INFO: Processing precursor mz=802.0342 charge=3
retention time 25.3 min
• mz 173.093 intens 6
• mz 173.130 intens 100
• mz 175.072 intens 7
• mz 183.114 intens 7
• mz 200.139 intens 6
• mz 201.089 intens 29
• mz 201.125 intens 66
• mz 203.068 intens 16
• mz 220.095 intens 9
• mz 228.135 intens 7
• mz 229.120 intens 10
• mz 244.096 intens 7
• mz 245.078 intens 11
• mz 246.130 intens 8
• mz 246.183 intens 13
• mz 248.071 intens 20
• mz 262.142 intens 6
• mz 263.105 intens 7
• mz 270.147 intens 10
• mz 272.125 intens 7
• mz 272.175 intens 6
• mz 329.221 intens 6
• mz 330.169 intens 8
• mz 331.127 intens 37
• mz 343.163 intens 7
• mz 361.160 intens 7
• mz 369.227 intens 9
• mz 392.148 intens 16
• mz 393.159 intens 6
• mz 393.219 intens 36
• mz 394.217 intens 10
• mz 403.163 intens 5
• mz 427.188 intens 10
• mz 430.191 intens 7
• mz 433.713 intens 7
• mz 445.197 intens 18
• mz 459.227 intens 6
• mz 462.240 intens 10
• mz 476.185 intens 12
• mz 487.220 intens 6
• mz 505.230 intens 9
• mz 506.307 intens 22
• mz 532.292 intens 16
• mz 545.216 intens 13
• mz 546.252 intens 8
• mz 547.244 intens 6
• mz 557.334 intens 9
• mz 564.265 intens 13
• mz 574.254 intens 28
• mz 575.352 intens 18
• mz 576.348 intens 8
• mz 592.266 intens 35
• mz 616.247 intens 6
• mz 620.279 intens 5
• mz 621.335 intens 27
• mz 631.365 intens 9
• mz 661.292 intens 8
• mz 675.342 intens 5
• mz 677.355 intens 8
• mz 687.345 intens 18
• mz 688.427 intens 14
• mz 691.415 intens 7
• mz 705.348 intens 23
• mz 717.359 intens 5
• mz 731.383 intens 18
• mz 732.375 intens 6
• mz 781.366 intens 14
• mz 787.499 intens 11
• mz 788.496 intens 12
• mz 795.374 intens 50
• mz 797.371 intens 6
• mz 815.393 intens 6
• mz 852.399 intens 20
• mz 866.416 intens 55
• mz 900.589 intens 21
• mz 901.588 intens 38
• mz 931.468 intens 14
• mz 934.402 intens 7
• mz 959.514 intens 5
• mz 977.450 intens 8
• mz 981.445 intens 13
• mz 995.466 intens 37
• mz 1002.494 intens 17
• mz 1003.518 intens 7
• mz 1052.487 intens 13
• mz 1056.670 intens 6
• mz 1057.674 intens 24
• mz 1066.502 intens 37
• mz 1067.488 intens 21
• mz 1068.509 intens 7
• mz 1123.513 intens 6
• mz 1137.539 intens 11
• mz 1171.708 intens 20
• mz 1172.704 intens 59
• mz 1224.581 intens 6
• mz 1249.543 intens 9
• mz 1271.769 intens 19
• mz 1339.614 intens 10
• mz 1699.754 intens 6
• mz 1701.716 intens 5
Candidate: SIEDFISC(+57.02)LDSAAEAC(+71.04)DIM(+15.99)VK (fairly confident)
Theoretical neutral mass: 2403.0644 Da
Cleavages seen: 16 of 20
Protein match: E3 UFM1-protein ligase 1 (UFL1, O94874)
Observed mass: 2403.081 Da
What each peak is: y(2) = 246.18; y(3) = 393.22; y(4) = 506.31; y(5) = 621.34; y(6) = 795.37; y(7) = 866.42; y(7)(2+) = 433.71; y(8) = 995.47; y(9) = 1066.50; y(10) = 1137.54; y(11) = 1224.58; y(12) = 1339.61; y(15) = 1699.75; b(2) = 201.13; b(3) = 330.17; b(4) = 445.20; b(5) = 592.27; b(6) = 705.35; y(3)-CH4SO = 329.22; y(5)-CH4SO = 557.33; y(6)-CH4SO = 731.38; y(8)-CH4SO = 931.47; y(8)-H2O = 977.45; y(12)-H2O(2+) = 661.29; b(2)-H2O = 183.11; b(4)-H2O = 427.19; b(5)-H2O = 574.25; b(6)-H2O = 687.35; b(8)-H2O = 934.40; b(11)-H2O = 1249.54; a(2) = 173.13; a(6) = 677.36; internal AE-CO = 173.09; internal DS-CO = 175.07; internal AE = 201.09; internal DS = 203.07; internal LD = 229.12; internal ED = 245.08; internal SC(+57.02) = 248.07; internal DF = 263.11; internal AAE = 272.13; internal AAEA = 343.16; internal ISC(+57.02) = 361.16; internal EDF = 392.15; internal SC(+57.02)LD = 476.19

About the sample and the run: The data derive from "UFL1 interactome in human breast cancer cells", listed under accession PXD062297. Sample species: Homo sapiens. Sample details: strain: MDA-MB-231; material: cells; genotype: stable expression of Flag-UFL1; treatment: MG132; anti-Flag pull-down of Flag-UFL1; time: 6 h MG132; extract: anti-Flag immunoprecipitate, in-gel tryptic digest. Protease used: trypsin. Instrument: Q Exactive, HCD.